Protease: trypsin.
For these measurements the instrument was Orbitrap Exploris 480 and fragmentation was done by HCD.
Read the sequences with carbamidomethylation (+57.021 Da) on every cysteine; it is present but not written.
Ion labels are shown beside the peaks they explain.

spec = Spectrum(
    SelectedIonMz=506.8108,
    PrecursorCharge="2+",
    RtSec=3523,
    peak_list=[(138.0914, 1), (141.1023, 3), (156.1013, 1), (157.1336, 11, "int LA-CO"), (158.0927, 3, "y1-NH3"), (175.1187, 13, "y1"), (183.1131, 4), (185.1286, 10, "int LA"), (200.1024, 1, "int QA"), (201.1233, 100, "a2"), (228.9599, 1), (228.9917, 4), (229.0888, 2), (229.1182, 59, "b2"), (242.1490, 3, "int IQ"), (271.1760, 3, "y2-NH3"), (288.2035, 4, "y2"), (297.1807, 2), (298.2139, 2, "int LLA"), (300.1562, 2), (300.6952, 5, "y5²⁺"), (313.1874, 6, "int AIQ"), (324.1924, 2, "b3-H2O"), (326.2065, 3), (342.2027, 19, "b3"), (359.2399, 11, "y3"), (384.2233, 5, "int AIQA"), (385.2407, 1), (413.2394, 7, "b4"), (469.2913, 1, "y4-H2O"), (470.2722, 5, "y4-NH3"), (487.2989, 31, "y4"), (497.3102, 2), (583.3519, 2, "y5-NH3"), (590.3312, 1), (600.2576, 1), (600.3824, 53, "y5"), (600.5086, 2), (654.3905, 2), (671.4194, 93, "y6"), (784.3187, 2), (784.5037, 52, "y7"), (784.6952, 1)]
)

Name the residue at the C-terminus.
Arginine, written R.

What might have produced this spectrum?
DLLAIQAIR
Probability correct: 99%